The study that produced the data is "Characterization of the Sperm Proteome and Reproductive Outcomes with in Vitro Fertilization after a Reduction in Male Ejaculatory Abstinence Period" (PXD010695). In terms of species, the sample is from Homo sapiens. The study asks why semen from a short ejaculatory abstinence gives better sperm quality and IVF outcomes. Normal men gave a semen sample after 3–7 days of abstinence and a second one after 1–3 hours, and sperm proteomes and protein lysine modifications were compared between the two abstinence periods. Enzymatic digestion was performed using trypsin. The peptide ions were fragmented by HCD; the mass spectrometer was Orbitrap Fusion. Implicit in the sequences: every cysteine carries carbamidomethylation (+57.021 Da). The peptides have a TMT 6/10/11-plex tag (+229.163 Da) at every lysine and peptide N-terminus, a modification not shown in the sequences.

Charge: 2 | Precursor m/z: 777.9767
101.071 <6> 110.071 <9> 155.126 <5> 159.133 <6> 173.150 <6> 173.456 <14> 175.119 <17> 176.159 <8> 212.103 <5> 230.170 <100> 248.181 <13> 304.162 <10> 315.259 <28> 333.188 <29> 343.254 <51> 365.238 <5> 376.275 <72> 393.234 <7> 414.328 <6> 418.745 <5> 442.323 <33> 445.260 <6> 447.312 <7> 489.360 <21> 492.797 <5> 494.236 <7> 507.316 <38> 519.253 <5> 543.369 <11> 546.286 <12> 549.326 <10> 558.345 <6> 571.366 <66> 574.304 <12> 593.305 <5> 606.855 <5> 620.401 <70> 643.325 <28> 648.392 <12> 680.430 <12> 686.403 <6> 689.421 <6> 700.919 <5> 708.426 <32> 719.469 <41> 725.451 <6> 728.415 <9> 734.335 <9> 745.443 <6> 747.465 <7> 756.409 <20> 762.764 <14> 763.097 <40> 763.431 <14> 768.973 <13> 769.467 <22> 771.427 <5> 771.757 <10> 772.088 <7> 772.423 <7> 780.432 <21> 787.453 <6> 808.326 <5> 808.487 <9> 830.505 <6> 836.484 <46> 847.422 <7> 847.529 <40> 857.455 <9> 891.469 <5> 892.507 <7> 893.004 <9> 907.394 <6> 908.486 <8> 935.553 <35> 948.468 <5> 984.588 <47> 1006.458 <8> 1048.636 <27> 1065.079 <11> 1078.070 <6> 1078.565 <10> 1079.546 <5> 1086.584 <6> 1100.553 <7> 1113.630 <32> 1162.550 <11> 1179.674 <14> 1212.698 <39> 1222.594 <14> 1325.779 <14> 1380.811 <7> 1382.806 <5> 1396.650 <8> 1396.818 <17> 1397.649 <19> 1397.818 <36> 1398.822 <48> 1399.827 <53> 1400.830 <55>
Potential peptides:
- IVEHQVLMK	very strong, 99%
Modifications: only the fixed ones; Formula: C65[13C]8H125N15[15N]2O17S; Monoisotopic mass: 1553.9369 Da; Mass error: +1.2 ppm; Matched intensity: 52%; Protein match: Calcium/calmodulin-dependent protein kinase type IV (CAMK4, Q16566)
Peak assignments: tag ion at 230.170; y1 at 376.275; y3 at 620.401; b3 at 571.366; b1 at 343.254; y6 at 984.588; b5 at 836.484; y4 at 719.469; y5 at 847.529; y8 at 1212.698; y2 at 507.316; b6 at 935.553; b2 at 442.323; b4 at 708.426; y7 at 1113.630; a1 at 315.259; b7 at 1048.636; prec-17(2+) at 769.467; b8 at 1179.674; prec-18(2+) at 768.973; a4 at 680.430; a3 at 543.369; imm. H at 110.071; a5 at 808.487; int(VEHQ) at 494.236; y5-17 at 830.505; imm. Q at 101.071; a2 at 414.328; y6(2+) at 492.797; y8(2+) at 606.855; b5(2+) at 418.745